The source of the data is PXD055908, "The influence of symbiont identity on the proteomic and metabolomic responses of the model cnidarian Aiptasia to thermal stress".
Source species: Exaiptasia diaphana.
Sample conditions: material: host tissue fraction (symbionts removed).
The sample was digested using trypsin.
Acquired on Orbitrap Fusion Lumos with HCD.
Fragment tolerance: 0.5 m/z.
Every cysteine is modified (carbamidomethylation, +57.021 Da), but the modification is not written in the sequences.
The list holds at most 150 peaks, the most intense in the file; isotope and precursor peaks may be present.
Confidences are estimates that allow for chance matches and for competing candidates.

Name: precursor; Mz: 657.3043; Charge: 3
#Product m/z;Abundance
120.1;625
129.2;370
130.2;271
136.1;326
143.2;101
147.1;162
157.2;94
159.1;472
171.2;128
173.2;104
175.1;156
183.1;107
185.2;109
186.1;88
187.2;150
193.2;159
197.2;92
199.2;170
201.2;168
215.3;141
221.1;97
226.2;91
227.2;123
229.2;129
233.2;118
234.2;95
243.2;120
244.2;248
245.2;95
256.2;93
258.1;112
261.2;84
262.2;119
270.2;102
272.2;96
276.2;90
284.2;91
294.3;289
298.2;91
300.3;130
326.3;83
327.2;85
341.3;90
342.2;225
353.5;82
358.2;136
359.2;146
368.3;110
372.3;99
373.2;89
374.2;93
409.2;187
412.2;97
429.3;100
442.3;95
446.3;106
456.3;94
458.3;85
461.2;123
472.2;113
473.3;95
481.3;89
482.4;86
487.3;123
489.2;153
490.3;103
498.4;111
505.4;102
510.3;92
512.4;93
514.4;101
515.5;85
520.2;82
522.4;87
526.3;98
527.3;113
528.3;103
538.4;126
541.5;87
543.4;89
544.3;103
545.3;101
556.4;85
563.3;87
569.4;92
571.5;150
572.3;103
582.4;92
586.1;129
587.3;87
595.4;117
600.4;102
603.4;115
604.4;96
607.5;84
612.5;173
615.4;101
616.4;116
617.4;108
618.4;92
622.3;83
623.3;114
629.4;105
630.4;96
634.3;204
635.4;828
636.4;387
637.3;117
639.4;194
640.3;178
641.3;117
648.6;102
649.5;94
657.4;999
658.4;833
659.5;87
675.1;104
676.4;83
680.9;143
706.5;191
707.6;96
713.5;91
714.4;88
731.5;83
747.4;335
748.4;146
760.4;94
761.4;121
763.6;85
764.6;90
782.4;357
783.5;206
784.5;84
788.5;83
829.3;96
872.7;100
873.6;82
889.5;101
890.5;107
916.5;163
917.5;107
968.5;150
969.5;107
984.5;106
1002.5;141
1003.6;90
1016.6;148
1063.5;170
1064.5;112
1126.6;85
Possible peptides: {"TCDKEIPGTWFPEDFK": "99%"}
Chemical formula: C90H128N20O28S
Calculated monoisotopic mass: 1968.8928 Da
Precursor mass error: -0.9 ppm
Matched intensity: 26%
Bond coverage: 10 of 15
From protein: Calponin-homology (CH) domain-containing protein (A0A913WYH0)
Residues: 2388-2403
Species: Exaiptasia diaphana
Fragment matches: 120.1 -> immonium F, 129.2 -> y1-H2O, 147.1 -> y1, 159.1 -> immonium W, 262.2 -> b2, 294.3 -> y2, 359.2 -> b3-H2O, 409.2 -> y3, 612.5 -> y10^2, 634.3 -> b5, 635.4 -> y5, 636.4 -> y5 iso1, 747.4 -> b6, 748.4 -> b6 iso1, 782.4 -> y6, 783.5 -> y6 iso1, 968.5 -> y7, 969.5 -> y7 iso1, 1002.5 -> b9, 1003.6 -> b9 iso1, 1126.6 -> y9